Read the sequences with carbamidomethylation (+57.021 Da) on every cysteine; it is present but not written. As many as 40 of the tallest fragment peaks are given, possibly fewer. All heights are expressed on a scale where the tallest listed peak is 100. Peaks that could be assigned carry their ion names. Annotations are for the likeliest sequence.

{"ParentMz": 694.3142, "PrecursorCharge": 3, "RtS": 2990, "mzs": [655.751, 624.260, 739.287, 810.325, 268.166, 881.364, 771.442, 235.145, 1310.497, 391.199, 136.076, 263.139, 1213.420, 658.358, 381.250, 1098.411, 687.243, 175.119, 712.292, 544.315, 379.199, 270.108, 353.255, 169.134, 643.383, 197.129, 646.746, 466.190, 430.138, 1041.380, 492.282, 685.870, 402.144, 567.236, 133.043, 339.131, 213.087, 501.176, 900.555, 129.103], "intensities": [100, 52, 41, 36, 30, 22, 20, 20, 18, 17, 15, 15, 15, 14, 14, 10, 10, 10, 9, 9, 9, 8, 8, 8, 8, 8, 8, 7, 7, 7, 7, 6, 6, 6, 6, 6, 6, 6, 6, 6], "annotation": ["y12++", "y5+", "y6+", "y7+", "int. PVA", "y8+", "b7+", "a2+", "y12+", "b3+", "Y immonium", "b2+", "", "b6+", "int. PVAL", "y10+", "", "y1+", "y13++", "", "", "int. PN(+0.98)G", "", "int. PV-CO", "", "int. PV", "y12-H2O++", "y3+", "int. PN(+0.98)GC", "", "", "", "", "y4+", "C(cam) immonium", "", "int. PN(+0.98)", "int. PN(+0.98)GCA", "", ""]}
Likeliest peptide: YVQPVALPN(+0.98)GCAADGTMCR - very likely
Modified residues: deamidation on N9
Molecular formula: C86H137N25O29S3
Calculated monoisotopic mass: 2079.9176 Da
Precursor mass error: +1.5 ppm
Intensity explained: 83%

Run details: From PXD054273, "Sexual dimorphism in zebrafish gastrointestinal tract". Sampled organism(s): Danio rerio. Label-free proteomics of the zebrafish gastrointestinal tract to identify proteins underlying sexual dimorphism in digestion, absorption and drug metabolism. The sample: material: gastrointestinal tract. The protease here was trypsin. Note that the data were acquired on Q Exactive HF with HCD fragmentation.